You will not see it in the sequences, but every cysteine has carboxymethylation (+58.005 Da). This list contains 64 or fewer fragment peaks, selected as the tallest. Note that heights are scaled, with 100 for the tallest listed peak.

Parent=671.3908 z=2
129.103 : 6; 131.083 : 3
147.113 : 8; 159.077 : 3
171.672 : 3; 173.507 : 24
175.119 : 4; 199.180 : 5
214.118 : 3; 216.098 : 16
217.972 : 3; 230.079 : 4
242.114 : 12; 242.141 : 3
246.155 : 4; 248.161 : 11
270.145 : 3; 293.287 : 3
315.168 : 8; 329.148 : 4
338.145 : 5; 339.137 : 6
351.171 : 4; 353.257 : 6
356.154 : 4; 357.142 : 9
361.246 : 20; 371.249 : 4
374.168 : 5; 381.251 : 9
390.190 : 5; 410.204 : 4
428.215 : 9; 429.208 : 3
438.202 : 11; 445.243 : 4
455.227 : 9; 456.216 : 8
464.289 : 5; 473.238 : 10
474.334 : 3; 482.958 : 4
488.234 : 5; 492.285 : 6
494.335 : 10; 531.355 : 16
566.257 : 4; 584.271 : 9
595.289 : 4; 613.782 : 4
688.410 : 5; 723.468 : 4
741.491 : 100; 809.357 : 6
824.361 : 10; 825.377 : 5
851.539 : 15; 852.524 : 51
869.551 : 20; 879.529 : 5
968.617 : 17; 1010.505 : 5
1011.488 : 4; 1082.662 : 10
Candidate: GTTNVQPLGILTK (prob. 99%)
Modifications: none
Chemical formula: C59H104N16O19
Theoretical neutral mass: 1340.7664 Da
Precursor mass error: +0.5 ppm
Bonds covered: 10 of 12
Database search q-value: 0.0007
From protein: Uncharacterized protein (MEDL_7520, A0A8S3QCA1)
Residues whose order the peaks leave open: G1-T2, P7-L8
Fragment assignments:
| m/z | ion |
|---|---|
| 129.103 | y(1)-H2O+ |
| 131.083 | a(2)+ |
| 147.113 | y(1)+ |
| 159.077 | b(2)+ |
| 214.118 | int. NV |
| 216.098 | int. TN |
| 242.114 | b(3)-H2O+ |
| 248.161 | y(2)+ |
| 315.168 | int. TNV |
| 356.154 | b(4)-H2O+ |
| 357.142 | b(4)-NH3+ |
| 361.246 | y(3)+ |
| 371.249 | y(7)++ |
| 374.168 | b(4)+ |
| 381.251 | int. PLGI |
| 445.243 | a(5)+ |
| 455.227 | b(5)-H2O+ |
| 456.216 | b(5)-NH3+ |
| 473.238 | b(5)+ |
| 474.334 | y(4)+ |
| 494.335 | int. PLGIL |
| 531.355 | y(5)+ |
| 584.271 | b(6)-NH3+ |
| 741.491 | y(7)+ |
| 851.539 | y(8)-H2O+ |
| 852.524 | y(8)-NH3+ |
| 869.551 | y(8)+ |
| 968.617 | y(9)+ |
| 1082.662 | y(10)+ |

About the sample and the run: The analysed material came from Mytilus edulis. Proteins were digested with trypsin. Acquisition instrument: Orbitrap Fusion.